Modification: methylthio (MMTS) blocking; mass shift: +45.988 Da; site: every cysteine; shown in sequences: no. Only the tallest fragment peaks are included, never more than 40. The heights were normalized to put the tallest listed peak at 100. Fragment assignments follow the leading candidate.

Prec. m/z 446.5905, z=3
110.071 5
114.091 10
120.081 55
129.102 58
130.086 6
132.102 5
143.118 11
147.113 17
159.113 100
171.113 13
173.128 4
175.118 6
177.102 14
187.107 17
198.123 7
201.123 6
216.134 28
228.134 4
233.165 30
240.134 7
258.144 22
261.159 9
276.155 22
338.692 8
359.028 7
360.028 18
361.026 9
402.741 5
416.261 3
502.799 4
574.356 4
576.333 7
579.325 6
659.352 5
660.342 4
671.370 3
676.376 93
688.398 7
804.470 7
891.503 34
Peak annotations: 175.118 [y1], 416.261 [y3], 579.325 [y4], 676.376 [y5], 338.692 [y5++], 804.470 [y6], 402.741 [y6++], 891.503 [y7], 502.799 [y8++], 576.333 [y9++], 187.107 [b2], 659.352 [y5-NH3], 159.113 [a2], 173.128 [internal-IS-CO], 198.123 [internal-SK-H2O], 201.123 [internal-IS], 216.134 [internal-SK], 233.165 [internal-FI-CO], 261.159 [internal-FI], 120.081 [immonium F]
Ranking:
  SVFISKPYIQR: almost certain, 99%
PTMs: none | Calculated mass: 1336.7503 Da | Precursor mass error: -0.5 ppm | Share of listed intensity explained: 64% | Precursor neutral mass: 1336.750 Da | Residues the ladder does not order: S1-V2, I9-Q10

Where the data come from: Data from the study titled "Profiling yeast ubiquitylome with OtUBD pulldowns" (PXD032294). Species: Saccharomyces cerevisiae. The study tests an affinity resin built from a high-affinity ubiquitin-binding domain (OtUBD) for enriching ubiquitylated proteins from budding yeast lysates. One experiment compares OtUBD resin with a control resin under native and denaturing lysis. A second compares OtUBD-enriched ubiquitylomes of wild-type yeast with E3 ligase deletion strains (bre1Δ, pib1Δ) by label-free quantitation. Sample conditions: material: whole cell lysate, affinity pulldown eluate; medium: YPD; time: mid-exponential phase. The enzyme used for digestion was trypsin. These spectra were measured on Q Exactive.